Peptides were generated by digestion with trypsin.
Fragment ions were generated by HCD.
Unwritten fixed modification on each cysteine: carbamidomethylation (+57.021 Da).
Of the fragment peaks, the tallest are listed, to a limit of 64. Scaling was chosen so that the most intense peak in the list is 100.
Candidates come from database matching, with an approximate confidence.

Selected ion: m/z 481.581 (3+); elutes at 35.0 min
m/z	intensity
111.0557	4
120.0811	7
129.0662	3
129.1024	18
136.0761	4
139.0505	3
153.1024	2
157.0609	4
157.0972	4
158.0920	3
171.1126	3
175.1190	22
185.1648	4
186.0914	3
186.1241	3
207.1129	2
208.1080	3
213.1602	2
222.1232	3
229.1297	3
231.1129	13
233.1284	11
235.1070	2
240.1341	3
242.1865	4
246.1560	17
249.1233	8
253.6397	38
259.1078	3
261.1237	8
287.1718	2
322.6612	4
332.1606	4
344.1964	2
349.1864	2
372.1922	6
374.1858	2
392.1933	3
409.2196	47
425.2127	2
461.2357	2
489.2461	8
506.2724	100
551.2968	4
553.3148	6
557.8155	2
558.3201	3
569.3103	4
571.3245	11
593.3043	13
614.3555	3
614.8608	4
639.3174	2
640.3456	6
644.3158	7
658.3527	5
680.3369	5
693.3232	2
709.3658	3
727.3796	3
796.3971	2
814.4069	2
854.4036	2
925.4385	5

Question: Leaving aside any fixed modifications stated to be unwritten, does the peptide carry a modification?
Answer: Modifications to report: none.

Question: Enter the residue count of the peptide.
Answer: Number of residues: 13.

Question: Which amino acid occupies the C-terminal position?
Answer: R = arginine.

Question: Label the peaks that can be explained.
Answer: y1 175.12; y2 246.16; y3 409.22; y4 506.27; y4^2+ 253.64; y5 593.30; y6 680.34; y8 854.40; y9 925.44; y1-NH3 158.09; y2-NH3 229.13; y3-NH3 392.19; y4-NH3 489.25; y6-NH3^2+ 332.16; b2-H2O 259.11; b3-H2O 372.19; b5-H2O 571.32; b6-H2O 658.35; a2 249.12; int(YA-CO) 207.11; int(PY-CO) 233.13; int(YA) 235.11; int(LK) 242.19; int(PY) 261.12; int(KAS) 287.17; imm F 120.08; imm Y 136.08

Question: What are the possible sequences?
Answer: EFLKASSSSPYAR - confident

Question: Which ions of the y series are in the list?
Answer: y1, y2, y3, y4, y5, y6, y8 and y9.

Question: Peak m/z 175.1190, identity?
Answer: m/z 175.1190 is identified as y1, representing the last residue (R), charge 1+.

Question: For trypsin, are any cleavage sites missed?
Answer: Missed cleavages: 1; C-terminal to K4.

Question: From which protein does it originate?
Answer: Voltage-dependent calcium channel gamma-4 subunit (CACNG4, Q9UBN1), residues 220 to 232.